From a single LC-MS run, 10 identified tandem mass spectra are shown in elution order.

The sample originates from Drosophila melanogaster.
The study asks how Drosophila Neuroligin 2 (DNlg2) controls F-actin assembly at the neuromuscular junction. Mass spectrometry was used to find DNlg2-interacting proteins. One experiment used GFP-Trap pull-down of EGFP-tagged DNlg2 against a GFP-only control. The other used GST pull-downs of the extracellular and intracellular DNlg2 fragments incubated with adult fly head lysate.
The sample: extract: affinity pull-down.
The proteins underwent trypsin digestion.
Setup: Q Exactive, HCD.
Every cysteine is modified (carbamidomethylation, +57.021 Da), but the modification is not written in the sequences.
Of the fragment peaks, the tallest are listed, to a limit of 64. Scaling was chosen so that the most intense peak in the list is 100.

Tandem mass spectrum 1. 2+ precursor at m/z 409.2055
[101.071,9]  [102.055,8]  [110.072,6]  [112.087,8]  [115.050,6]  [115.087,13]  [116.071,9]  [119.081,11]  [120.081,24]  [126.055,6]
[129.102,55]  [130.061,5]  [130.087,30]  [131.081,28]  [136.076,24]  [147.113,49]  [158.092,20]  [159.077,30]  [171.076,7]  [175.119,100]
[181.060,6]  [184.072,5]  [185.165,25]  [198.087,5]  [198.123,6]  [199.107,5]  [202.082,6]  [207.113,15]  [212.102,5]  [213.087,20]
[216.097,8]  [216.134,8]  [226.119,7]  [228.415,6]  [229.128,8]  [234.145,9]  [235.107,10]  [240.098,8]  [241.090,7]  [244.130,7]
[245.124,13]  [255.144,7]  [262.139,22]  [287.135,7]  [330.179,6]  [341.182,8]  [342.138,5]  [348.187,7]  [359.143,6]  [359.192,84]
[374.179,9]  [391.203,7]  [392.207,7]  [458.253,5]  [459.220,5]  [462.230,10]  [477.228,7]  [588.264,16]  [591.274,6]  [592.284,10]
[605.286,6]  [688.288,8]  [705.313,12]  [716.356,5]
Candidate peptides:
#1 TGGSGVPDK - very high
Monoisotopic mass: 816.3977 Da
Precursor error: -1.6 ppm
From protein: Isovaleryl-CoA dehydrogenase, mitochondrial (Ivd, Q9VSL9)
Protein positions: 208-216
Explained peaks:
y1-H2O	129.10
y1-NH3	130.09
a2	131.08
y1	147.11
b2	159.08
GGS-H2O internal	184.07
b3-H2O	198.09
GGS internal	202.08
b3	216.10
y2-H2O	244.13
y2	262.14
y3-H2O	341.18
b5-H2O	342.14
y3	359.19
b6	459.22
y8	716.36

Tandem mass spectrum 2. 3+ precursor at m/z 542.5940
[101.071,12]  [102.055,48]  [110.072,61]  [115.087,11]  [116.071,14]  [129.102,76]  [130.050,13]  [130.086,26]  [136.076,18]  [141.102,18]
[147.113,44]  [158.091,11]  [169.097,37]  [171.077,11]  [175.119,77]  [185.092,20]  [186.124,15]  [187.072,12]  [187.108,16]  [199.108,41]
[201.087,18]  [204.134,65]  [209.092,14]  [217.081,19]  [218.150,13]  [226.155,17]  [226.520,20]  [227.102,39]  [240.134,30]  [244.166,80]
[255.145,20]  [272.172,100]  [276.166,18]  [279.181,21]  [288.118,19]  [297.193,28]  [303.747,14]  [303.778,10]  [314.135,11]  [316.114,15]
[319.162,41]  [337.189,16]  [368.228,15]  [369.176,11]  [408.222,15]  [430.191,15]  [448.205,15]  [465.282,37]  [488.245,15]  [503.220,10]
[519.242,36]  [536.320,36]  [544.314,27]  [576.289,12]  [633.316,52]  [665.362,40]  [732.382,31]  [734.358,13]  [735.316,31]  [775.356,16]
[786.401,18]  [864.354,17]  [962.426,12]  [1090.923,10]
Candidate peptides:
#1 KPAPAAEPESEAEDGK - very high
Monoisotopic mass: 1624.7580 Da
Precursor error: +1.3 ppm
From protein: Stretchin-Mlck, isoform R (Strn-Mlck, A1ZA73)
Protein positions: 1192-1207
Explained peaks:
Imm-E	102.06
y1-H2O	129.10
y1-NH3	130.09
y1	147.11
y2-H2O	186.12
y2-NH3	187.11
y2	204.13
b2	226.16
APA internal	240.13
b3-H2O	279.18
SEA internal	288.12
b3	297.19
PES internal	314.14
AED internal	316.11
y3	319.16
PAPA internal	337.19
PAAE internal	369.18
PAPAA internal	408.22
y4-H2O	430.19
y4	448.21
b5	465.28
y5	519.24
b6	536.32
b7	665.36
y7	735.32
y8	864.35

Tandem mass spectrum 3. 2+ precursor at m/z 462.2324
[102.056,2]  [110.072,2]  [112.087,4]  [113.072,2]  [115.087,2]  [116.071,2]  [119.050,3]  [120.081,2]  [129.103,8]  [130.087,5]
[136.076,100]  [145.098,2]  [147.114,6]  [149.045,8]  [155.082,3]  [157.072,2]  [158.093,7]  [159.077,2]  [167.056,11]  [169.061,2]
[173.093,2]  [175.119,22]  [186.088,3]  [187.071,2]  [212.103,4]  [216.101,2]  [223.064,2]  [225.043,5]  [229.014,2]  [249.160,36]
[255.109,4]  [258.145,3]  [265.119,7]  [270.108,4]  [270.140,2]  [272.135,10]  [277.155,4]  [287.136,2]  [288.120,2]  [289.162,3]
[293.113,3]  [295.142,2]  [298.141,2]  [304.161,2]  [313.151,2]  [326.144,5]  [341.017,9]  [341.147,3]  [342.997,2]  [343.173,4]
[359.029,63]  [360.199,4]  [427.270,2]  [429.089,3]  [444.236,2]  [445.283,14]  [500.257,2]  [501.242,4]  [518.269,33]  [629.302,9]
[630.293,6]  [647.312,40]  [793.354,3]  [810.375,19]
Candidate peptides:
#1 IYEGTANR - very high
Monoisotopic mass: 922.4508 Da
Precursor error: -0.6 ppm
From protein: Asparagine--tRNA ligase, cytoplasmic (AsnRS, Q9V434)
Protein positions: 127-134
Explained peaks:
Imm-E	102.06
Imm-R-NH3	112.09
Imm-Y	136.08
TA-CO internal	145.10
TA-H2O internal	155.08
y1-NH3	158.09
GT internal	159.08
EG-H2O internal	169.06
TA internal	173.09
y1	175.12
AN internal	186.09
EG internal	187.07
a2	249.16
YE-CO internal	265.12
EGT-H2O internal	270.11
y2-NH3	272.14
b2	277.16
TAN internal	287.14
EGT internal	288.12
y2	289.16
YE internal	293.11
y3-NH3	343.17
y3	360.20
y5-H2O	500.26
y5-NH3	501.24
y5	518.27
y6-H2O	629.30
y6	647.31
y7-NH3	793.35
y7	810.38

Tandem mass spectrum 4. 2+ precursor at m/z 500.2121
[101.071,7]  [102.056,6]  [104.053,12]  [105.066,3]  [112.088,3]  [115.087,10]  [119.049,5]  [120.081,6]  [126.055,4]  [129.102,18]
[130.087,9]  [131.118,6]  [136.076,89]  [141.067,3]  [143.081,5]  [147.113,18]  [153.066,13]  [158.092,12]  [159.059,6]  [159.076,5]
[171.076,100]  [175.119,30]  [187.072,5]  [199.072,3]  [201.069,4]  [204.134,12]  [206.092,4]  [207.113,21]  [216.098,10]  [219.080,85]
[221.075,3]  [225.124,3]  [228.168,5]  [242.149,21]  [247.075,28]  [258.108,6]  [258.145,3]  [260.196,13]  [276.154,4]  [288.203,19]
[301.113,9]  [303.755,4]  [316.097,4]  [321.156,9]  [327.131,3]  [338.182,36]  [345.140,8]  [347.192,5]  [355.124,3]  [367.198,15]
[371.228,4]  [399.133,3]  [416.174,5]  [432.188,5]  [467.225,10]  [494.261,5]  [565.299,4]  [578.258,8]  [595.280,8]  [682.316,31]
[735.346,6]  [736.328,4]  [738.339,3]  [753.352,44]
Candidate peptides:
#1 DMASQEYR - very high
Monoisotopic mass: 998.4127 Da
Precursor error: -3.1 ppm
From protein: Spectrin alpha chain (alpha-Spec, P13395)
Protein positions: 200-207
Explained peaks:
Imm-Q	101.07
Imm-E	102.06
Imm-M	104.05
Imm-R-NH3	112.09
Imm-Y	136.08
AS-H2O internal	141.07
y1-NH3	158.09
AS internal	159.08
y1	175.12
SQ internal	216.10
a2	219.08
b2	247.08
QE internal	258.11
y2-NH3	321.16
SQE-H2O internal	327.13
y2	338.18
SQE internal	345.14
y3	467.23
y4-NH3	578.26
y4	595.28
y5	682.32
y6-H2O	735.35
y6-NH3	736.33
y6	753.35

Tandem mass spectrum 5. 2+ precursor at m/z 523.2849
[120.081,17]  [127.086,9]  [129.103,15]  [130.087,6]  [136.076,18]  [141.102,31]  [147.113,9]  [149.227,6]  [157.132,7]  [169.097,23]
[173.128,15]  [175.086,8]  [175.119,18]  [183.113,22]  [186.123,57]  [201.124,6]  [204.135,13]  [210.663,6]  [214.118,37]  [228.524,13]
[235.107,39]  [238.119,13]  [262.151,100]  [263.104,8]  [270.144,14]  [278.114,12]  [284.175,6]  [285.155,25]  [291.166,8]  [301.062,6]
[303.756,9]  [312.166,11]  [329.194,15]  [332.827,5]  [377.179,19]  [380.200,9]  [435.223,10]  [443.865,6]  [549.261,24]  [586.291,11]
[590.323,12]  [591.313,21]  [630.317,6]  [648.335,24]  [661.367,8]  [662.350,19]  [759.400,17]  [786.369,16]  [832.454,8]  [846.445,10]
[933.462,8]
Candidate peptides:
#1 NVAIVGGSGSGK - very high
Monoisotopic mass: 1044.5564 Da
Precursor error: -1.1 ppm
Explained peaks:
y1-H2O	129.10
y1-NH3	130.09
y1	147.11
a2	186.12
y2	204.14
b2	214.12
b3	285.16
y3	291.17
y5	435.22
y7	549.26
y8-H2O	630.32
y8	648.34
y10	832.45

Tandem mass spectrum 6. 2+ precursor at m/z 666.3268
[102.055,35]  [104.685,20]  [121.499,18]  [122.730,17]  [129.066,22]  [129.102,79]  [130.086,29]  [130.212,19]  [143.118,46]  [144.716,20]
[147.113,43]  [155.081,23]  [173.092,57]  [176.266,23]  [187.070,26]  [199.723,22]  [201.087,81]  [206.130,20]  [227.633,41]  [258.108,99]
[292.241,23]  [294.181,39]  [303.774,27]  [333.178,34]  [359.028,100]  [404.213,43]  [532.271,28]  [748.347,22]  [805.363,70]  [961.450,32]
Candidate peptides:
#1 AEGLGVGSEGAAGEK - very high
Monoisotopic mass: 1330.6365 Da
Precursor error: +1.9 ppm
Explained peaks:
Imm-E	102.06
GA internal	129.07
y1-H2O	129.10
y1-NH3	130.09
y1	147.11
a2	173.09
EG internal	187.07
b2	201.09
b3	258.11
y3	333.18
y4	404.21
y6	532.27
y8	748.35
y9	805.36
y11	961.45

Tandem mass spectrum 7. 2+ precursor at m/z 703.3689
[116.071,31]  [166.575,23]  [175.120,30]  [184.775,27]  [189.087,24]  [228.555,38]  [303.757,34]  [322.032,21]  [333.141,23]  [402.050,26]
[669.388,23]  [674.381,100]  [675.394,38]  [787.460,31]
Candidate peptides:
#1 STGSASQLPITTSR - high
Monoisotopic mass: 1404.7209 Da
Precursor error: +1.7 ppm
From protein: LD47671p (Dmel\CG9536, Q9VMD2)
Protein positions: 381-394
Explained peaks:
y1	175.12
b2	189.09
b4	333.14
y6	674.38
y7	787.46

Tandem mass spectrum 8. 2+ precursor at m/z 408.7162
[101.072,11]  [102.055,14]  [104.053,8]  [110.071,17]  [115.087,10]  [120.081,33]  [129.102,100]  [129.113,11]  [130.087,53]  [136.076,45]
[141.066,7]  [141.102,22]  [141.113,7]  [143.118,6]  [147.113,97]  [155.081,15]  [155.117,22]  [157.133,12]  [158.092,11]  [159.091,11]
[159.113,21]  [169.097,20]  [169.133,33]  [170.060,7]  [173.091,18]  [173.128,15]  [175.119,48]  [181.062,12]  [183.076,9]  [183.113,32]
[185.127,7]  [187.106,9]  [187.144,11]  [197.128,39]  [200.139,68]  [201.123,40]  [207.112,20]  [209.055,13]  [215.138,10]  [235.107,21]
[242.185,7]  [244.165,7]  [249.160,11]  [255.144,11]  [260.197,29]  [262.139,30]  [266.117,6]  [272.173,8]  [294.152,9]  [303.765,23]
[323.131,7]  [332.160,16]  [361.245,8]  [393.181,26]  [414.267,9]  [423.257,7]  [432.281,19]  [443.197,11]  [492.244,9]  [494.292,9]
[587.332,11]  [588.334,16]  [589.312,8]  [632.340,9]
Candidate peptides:
#1 [Gln->pyro-Glu]-QNPAYLK - high
Monoisotopic mass: 815.4178 Da
Precursor error: +0.1 ppm
From protein: Prohibitin (Phb2, A8DYI6)
Protein positions: 245-251
Explained peaks:
Imm-Q	101.07
y1-H2O	129.10
y1-NH3	130.09
Imm-Y	136.08
y1	147.11
b2-NH3	209.06
y2-H2O	242.19
y2	260.20
b3	323.13
PAY internal	332.16
y3	423.26
y4	494.29

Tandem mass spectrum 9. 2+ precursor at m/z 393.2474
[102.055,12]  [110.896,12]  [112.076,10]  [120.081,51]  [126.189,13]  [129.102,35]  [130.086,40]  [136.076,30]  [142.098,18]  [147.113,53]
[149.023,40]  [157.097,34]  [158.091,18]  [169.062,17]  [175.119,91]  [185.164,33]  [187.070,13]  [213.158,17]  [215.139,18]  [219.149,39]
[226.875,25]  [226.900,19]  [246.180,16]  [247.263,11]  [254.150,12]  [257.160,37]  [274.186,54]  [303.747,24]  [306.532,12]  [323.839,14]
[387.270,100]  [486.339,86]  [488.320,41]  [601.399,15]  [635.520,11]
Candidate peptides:
#1 EGIVIVR - high
Monoisotopic mass: 784.4807 Da
Precursor error: -0.6 ppm
From protein: Hulk, isoform F (hlk, E1JGY6)
Protein positions: 640-646
Explained peaks:
a1	102.06
y1-NH3	158.09
b2-H2O	169.06
y1	175.12
b2	187.07
y2-NH3	257.16
y2	274.19
y3	387.27
y4	486.34

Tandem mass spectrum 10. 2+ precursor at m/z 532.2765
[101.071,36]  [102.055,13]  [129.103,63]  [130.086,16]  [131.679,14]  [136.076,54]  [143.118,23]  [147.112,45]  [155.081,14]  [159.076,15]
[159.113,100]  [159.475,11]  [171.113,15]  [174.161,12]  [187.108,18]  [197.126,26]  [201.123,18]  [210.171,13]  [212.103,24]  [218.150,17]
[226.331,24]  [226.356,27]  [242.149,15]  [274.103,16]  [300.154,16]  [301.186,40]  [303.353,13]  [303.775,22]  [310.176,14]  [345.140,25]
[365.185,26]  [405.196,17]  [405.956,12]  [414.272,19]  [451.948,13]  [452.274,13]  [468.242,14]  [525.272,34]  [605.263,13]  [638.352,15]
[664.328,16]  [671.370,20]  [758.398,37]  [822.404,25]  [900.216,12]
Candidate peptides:
#1 AGISADALM[Oxidation]AK - very high
Monoisotopic mass: 1062.5379 Da
Precursor error: +0.5 ppm
Explained peaks:
a2	101.07
y1-H2O	129.10
y1-NH3	130.09
y1	147.11
y2-NH3	201.12
y2	218.15
b3	242.15
SAD internal	274.10
DAL internal	300.15
y3-CH4SO	301.19
SADA internal	345.14
y3	365.19
y4-CH4SO	414.27
y9²⁺	468.24
y6	664.33
y7-CH4SO	671.37
y8-CH4SO	758.40
y8	822.40